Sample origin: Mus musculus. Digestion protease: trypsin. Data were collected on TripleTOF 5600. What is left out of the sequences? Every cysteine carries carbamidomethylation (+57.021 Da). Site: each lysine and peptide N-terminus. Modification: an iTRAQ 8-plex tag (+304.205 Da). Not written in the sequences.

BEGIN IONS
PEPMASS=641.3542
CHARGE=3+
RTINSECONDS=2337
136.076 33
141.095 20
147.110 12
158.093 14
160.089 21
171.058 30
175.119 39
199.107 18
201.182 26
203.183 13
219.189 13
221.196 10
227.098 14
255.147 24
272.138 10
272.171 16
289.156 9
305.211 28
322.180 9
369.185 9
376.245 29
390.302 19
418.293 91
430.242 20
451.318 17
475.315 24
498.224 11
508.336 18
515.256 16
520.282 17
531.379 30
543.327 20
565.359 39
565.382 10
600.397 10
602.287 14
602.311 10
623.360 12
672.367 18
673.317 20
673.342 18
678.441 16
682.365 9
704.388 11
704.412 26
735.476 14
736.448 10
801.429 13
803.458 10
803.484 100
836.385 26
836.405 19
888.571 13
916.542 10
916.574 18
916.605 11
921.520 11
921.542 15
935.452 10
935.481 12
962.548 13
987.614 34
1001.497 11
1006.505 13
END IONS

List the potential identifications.
1) LLSQGLAVYASPENR (prob. 0.99)

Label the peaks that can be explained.
136.08	immonium Y
158.09	y1-NH3+
175.12	y1+
272.14	y2-NH3+
289.16	y2+
305.21	cleaved tag
390.30	a1+
418.29	b1+
498.22	y4-NH3+
515.26	y4+
531.38	b2+
600.40	b3-H2O+
602.29	y5+
673.32	y6+
803.48	b5+
836.39	y7+
916.57	b6+
935.45	y8+
987.61	b7+
1006.51	y9+

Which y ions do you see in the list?
y1, y2, y4, y5, y6, y7, y8 and y9.